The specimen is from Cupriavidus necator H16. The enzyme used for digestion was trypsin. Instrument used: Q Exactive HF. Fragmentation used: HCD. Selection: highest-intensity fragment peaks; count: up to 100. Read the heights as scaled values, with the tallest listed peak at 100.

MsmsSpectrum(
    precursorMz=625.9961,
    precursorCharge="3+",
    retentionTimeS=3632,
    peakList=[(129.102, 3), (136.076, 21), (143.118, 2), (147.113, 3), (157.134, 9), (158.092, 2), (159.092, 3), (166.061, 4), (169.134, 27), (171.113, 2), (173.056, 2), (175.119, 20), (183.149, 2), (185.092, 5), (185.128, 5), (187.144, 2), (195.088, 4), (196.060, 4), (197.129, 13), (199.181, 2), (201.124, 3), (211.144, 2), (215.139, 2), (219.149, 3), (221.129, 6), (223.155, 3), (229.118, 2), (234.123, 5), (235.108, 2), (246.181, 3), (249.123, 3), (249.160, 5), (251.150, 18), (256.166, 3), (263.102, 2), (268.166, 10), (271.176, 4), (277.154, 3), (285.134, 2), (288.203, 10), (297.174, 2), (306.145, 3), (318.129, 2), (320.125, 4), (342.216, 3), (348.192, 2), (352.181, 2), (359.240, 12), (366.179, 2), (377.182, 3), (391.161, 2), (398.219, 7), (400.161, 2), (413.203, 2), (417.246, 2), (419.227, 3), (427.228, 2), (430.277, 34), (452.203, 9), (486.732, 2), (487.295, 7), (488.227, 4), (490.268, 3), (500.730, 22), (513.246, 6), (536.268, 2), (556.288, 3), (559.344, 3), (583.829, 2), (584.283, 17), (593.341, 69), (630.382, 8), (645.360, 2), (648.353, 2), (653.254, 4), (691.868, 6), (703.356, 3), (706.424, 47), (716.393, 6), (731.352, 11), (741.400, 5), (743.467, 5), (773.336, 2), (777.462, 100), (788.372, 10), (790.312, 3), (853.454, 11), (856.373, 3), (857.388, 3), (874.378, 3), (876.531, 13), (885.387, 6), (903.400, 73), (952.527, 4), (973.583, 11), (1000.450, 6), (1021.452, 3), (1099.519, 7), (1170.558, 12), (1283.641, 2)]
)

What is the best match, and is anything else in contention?
LHFDAFGDPVALYAALR - firm, 99%

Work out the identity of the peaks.
| m/z | ion |
|---|---|
| 175.119 | y1 |
| 288.203 | y2 |
| 359.240 | y3 |
| 430.277 | y4 |
| 593.341 | y5 |
| 297.174 | y5^2 |
| 706.424 | y6 |
| 777.462 | y7 |
| 876.531 | y8 |
| 973.583 | y9 |
| 487.295 | y9^2 |
| 251.150 | b2 |
| 398.219 | b3 |
| 513.246 | b4 |
| 584.283 | b5 |
| 731.352 | b6 |
| 366.179 | b6^2 |
| 788.372 | b7 |
| 903.400 | b8 |
| 452.203 | b8^2 |
| 1000.450 | b9 |
| 500.730 | b9^2 |
| 1099.519 | b10 |
| 1170.558 | b11 |
| 1283.641 | b12 |
| 158.092 | y1-NH3 |
| 271.176 | y2-NH3 |
| 342.216 | y3-NH3 |
| 885.387 | b8-H2O |
| 223.155 | a2 |
| 556.288 | a5 |
| 703.356 | a6 |
| 143.118 | int(VA-CO) |
| 157.134 | int(AL-CO) |
| 169.134 | int(PV-CO) |
| 171.113 | int(VA) |
| 173.056 | int(GD) |
| 185.128 | int(AL) |
| 197.129 | int(PV) |
| 235.108 | int(YA) |
| 249.160 | int(LY-CO) |
| 256.166 | int(AAL) |
| 263.102 | int(FD) |
| 268.166 | int(PVA) |
| 277.154 | int(LY) |
| 285.134 | int(HF) |
| 306.145 | int(YAA) |
| 320.125 | int(FGD) |
| 348.192 | int(ALY) |
| 391.161 | int(DAFG) |
| 400.161 | int(HFD) |
| 419.227 | int(ALYA) |
| 136.076 | immonium Y |

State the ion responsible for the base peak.
m/z: 777.462 | Ion: y7 | Description: the last 7 residues (ALYAALR), charge 1+

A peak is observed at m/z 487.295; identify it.
m/z 487.295 represents y9^2, namely the last 9 residues (PVALYAALR), charge 2+.

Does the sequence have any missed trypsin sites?
The peptide contains none.

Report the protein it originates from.
Aminodeoxychorismate synthase component I (pabB, Q0K759), residues 179 to 195.